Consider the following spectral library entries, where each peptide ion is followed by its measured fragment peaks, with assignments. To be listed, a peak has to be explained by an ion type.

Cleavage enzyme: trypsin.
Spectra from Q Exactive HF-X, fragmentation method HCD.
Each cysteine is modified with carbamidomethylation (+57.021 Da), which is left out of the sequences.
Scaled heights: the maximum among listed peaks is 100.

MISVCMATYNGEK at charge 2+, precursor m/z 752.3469
104.055  15 "imm(M)"
147.115  13 "y1"
217.140  100 "a2"
245.135  33 "b2"
314.155  26 "b3-H2O"
318.149  29 "internal ATY-H2O"
332.169  19 "b3"
336.160  14 "internal ATY"
447.226  14 "y4"
711.341  17 "y6"
782.380  23 "y7"
913.420  20 "y8"
1073.450  38 "y9"
1259.557  36 "y11"
Posterior probability: 0.99